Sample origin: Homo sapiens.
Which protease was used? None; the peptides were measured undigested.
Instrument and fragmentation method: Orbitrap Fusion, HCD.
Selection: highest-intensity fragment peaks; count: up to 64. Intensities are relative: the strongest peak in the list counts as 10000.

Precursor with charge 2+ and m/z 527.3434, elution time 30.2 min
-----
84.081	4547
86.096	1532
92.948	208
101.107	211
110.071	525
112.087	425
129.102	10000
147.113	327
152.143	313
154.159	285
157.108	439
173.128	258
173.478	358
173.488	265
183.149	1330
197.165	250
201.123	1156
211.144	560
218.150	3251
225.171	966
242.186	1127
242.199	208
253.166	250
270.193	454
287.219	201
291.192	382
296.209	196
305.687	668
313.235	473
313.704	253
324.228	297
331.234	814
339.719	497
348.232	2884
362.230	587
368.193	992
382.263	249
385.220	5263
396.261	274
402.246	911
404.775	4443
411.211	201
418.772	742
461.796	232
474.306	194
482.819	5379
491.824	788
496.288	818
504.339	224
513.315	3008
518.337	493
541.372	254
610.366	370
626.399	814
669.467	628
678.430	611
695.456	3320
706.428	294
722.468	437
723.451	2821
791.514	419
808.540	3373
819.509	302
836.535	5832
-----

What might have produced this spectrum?
1. RIDKPILKA (99%)

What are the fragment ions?
84.08 imm. K-NH3, 86.10 imm. L/I, 101.11 imm. K, 112.09 imm. R-NH3, 183.15 PI-CO internal, 201.12 y2-NH3, 211.14 PI internal, 218.15 y2, 242.19 LK internal, 242.20 a2, 253.17 b2-NH3, 270.19 b2, 305.69 b5++, 324.23 PIL internal, 331.23 y3, 362.23 b6++, 368.19 b3-NH3, 385.22 b3, 418.77 b7++, 474.31 b8-NH3++, 482.82 b8++, 496.29 b4-NH3, 513.32 b4, 518.34 p-H2O++, 541.37 y5, 610.37 b5, 669.47 y6, 695.46 a6, 706.43 b6-NH3, 723.45 b6, 808.54 a7, 819.51 b7-NH3, 836.54 b7

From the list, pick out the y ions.
y2, y3, y5 and y6.